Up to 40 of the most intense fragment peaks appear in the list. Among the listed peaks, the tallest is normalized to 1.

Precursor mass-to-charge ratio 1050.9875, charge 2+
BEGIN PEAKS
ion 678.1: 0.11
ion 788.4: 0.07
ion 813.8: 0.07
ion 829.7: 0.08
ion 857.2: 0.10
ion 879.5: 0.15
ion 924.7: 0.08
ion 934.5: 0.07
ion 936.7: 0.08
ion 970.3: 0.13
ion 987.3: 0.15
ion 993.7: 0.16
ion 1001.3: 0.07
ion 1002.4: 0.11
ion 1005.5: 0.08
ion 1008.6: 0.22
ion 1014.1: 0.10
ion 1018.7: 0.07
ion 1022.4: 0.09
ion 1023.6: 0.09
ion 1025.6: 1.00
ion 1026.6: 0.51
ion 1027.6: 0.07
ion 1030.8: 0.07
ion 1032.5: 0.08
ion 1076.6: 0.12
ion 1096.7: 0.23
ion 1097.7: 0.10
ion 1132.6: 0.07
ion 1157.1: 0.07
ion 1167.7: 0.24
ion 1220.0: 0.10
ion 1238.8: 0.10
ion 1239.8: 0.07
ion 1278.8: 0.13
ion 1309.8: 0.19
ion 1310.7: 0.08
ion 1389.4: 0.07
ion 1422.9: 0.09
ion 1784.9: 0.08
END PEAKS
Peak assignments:
1025.6: y10
1096.7: y11
1167.7: y12
1238.8: y13
1309.8: y14
813.8: y17²⁺
857.2: y18²⁺
934.5: b10
1005.5: b11
1076.6: b12
1784.9: b19
1008.6: y10-NH3
970.3: y20-H2O²⁺
1026.6: y10+i
1097.7: y11+i
1239.8: y13+i
1310.7: y14+i
Candidate peptides:
1) SGEDSSNDAAAAPPAEKADAVK [90%]
Mods: none | Precursor mass error: -0.1 ppm | Intensity explained: 61% | Bonds covered: 8 of 21 | Protein's organism: Chlamydomonas reinhardtii | Precursor neutral mass: 2099.960 Da | Order not fixed by the main ion series: S1-D4, S6-D8, P13-D19, A20-K22

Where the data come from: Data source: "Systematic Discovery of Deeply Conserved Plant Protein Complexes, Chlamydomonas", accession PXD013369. Source species: Chlamydomonas reinhardtii. Conditions of this sample: run type: fraction series; strain: UTEX 2337 (cell wall-less); material: whole cells; extract: nuclear extract (CelLytic PN kit); method: size exclusion fractionation (BioSep-SEC-s4000), Orbitrap Fusion; fraction: 27. The proteins underwent trypsin digestion. Low-resolution MS/MS; allow 0.5 m/z on fragment masses.